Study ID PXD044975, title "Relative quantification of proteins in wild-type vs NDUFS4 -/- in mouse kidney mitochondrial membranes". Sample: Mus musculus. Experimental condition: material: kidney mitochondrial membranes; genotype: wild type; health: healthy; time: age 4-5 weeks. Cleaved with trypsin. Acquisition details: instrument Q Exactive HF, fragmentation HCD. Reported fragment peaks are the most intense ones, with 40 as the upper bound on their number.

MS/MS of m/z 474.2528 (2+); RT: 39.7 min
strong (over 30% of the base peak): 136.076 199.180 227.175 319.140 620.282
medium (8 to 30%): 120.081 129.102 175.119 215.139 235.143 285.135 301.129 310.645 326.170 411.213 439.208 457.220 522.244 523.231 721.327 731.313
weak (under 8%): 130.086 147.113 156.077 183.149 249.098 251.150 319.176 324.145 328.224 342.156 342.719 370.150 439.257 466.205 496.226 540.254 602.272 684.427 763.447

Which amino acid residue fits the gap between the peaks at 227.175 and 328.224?
It works out to 101.049, which fits threonine (T) (residue mass 101.048).

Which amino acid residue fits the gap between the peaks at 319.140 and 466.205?
Measured gap 147.065 versus residue mass 147.068: a match to phenylalanine (F).

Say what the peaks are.
mz,ion
319.140,y2 +HY
466.205,y3 +F
523.231,y4 +G
620.282,y5 +P
310.645,y5++
721.327,y6 +T
227.175,b2 +LL
328.224,b3 +T
301.129,y2-H2O
199.180,a2
215.139,internal-LT
285.135,internal-FH
342.156,internal-GFH
439.208,internal-PGFH
120.081,F immonium
136.076,Y immonium

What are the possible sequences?
1) LLTPGFHY (prob. 99%)